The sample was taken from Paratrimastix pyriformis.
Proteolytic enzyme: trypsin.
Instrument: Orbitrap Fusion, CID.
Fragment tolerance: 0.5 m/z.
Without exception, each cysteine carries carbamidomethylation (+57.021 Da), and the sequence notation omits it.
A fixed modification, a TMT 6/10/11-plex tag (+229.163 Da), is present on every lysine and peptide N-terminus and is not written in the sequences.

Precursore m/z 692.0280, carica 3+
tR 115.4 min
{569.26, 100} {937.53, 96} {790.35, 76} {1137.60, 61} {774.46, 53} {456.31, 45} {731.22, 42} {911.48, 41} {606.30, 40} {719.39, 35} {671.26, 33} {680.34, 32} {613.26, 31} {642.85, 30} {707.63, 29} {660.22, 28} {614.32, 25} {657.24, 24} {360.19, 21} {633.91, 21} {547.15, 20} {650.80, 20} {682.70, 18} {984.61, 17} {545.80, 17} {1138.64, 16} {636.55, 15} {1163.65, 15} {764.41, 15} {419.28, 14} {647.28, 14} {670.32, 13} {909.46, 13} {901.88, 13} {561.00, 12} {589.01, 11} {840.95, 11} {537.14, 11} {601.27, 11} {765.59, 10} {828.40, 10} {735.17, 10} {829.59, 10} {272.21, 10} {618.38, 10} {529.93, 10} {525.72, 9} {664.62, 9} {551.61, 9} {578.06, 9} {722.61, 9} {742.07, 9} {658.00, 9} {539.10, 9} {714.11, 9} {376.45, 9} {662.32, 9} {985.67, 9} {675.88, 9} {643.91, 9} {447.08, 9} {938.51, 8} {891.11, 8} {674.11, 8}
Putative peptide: DNFIAFPEHNIQFPR
Confidence: 99%
Modified residues: only the fixed ones
Calculated mass: 2073.0635 Da
Precursor mass error: -0.6 ppm
Residues whose order the peaks leave open: D1-F3, P7-E8, N10-I11, P14-R15
Identified fragments: y2+ (272.21) | y3+ (419.28) | y7++ (456.31) | y4+ (547.15) | y9++ (569.26) | b3+ (606.30) | y10++ (642.85) | b9++ (650.80) | b4+ (719.39) | y12++ (735.17) | b11++ (764.41) | y6+ (774.46) | b5+ (790.35) | b12++ (828.40) | b13++ (901.88) | a6+ (909.46) | y7+ (911.48) | b6+ (937.53) | b6+ isotope (938.51) | y9+ (1137.60) | y9+ isotope (1138.64) | b8+ (1163.65)